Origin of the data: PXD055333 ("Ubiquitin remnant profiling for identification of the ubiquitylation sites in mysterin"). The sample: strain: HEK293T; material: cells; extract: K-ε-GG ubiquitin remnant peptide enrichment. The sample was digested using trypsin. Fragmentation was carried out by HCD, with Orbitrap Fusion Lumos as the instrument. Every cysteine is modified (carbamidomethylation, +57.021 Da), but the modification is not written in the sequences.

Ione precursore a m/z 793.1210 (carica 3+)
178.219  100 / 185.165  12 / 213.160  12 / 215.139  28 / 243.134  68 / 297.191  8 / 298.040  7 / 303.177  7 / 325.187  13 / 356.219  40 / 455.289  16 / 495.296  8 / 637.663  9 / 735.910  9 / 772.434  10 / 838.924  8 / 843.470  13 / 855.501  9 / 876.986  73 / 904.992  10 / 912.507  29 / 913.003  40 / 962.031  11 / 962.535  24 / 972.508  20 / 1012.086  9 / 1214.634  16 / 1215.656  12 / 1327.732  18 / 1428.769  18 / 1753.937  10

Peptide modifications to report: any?
Yes, specifically a diglycine remnant of ubiquitin on K13.

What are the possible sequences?
IELVVAPAGVTLK[GG]EANEILQR
Est. probability: 0.99

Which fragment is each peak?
{"876.986": "y15^2+", "243.134": "b2", "913.003": "y16^2+ 13C", "356.219": "b3", "912.507": "y16^2+", "215.139": "a2", "962.535": "y17^2+ 13C", "972.508": "y8", "1428.769": "y11", "1327.732": "y10", "455.289": "b4", "1214.634": "y9", "325.187": "int PAGV", "843.470": "y7", "213.160": "int LV", "185.165": "int LV-CO", "962.031": "y17^2+", "772.434": "y6", "303.177": "y2"}

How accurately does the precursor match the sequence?
By calculation the m/z is 793.1198, which means an error of +1.5 ppm.